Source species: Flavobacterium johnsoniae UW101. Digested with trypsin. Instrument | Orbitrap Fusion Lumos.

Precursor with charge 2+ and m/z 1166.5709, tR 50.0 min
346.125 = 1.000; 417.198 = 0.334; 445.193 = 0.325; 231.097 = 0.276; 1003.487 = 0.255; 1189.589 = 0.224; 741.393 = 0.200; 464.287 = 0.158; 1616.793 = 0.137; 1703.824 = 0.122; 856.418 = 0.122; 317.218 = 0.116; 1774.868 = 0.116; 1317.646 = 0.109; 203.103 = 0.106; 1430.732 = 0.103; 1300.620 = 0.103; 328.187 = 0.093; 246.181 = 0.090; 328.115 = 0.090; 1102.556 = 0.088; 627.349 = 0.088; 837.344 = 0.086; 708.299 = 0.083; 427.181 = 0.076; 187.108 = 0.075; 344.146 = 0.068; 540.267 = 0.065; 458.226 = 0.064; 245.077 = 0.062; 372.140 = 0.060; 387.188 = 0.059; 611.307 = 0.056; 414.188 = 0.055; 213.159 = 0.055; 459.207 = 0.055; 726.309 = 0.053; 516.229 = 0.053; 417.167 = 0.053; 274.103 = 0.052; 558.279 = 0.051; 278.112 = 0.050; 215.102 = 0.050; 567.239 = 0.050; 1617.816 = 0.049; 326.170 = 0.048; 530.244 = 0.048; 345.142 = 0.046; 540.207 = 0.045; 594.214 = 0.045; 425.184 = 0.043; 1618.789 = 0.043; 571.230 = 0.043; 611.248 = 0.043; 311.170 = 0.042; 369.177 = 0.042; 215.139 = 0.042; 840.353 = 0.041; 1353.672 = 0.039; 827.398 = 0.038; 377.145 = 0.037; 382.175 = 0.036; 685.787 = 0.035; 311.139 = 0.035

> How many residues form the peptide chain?
Number of residues: 21.

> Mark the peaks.
346.13 [b3]; 417.20 [a4]; 445.19 [b4]; 231.10 [b2]; 1003.49 [y8]; 1189.59 [y10]; 741.39 [y6]; 464.29 [y4]; 1616.79 [y14]; 1703.82 [y15]; 856.42 [y7]; 317.22 [y3]; 1774.87 [y16]; 1317.65 [y11]; 203.10 [a2]; 1430.73 [y12]; 1300.62 [y11-NH3]; 328.19 [DVI internal]; 246.18 [y2]; 328.12 [b3-H2O]; 1102.56 [y9]; 627.35 [y5]; 427.18 [b4-H2O]; 187.11 [SV internal]; 344.15 [EDV internal]; 540.27 [b5-H2O]; 458.23 [ELQS internal]; 245.08 [ED internal]; 387.19 [SGEL internal]; 611.31 [b6-H2O]; 213.16 [VI internal]; 274.10 [SGE internal]; 558.28 [b5]; 278.11 [NY internal]; 215.10 [DV internal]; 345.14 [ASGE internal]; 540.21 [FDNY internal]; 425.18 [NYF internal]; 377.15 [FDN internal]; 382.18 [YFA internal]; 311.14 [YF internal]

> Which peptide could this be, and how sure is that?
* TEDVIASGELQSVFDNYFAVK	near certain, 99%

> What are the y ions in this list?
y2, y3, y4, y5, y6, y7, y8, y9, y10, y11, y12, y14, y15 and y16.